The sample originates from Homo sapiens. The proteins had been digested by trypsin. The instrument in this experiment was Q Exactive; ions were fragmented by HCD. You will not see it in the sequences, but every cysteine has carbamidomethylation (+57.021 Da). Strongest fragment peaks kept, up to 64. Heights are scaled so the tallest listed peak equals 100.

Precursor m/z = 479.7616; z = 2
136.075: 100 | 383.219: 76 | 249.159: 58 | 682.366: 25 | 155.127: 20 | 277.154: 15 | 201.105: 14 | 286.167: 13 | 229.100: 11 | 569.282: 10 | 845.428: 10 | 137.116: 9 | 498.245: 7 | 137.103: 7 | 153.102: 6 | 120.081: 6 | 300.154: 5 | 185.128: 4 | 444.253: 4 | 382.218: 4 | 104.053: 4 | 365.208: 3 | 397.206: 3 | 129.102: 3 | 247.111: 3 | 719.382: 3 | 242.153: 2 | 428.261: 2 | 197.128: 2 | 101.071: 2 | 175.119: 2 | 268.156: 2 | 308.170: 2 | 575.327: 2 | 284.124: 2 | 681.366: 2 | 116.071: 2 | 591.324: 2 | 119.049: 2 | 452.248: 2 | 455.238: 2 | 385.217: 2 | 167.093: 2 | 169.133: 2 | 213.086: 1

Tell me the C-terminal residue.
The residue is lysine (K).

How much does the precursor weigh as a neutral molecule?
957.509 Da, i.e. (m/z − 1.00728) × 2.

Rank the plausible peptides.
LYLADPMK[+8.0142] 99%

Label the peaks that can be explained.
{"immonium Y": 136.08, "y3": 383.22, "a2": 249.16, "y6": 682.37, "y1": 155.13, "b2": 277.15, "internal PM-CO": 201.11, "y2": 286.17, "internal PM": 229.10, "y5": 569.28, "y7": 845.43, "y1-H2O": 137.12, "y4": 498.25, "internal LAD": 300.15, "internal LA": 185.13, "immonium M": 104.05, "y3-H2O": 365.21, "internal LADP": 397.21, "y2-H2O": 268.16, "internal ADP": 284.12, "internal DP": 213.09}

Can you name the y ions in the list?
y1, y2, y3, y4, y5, y6 and y7.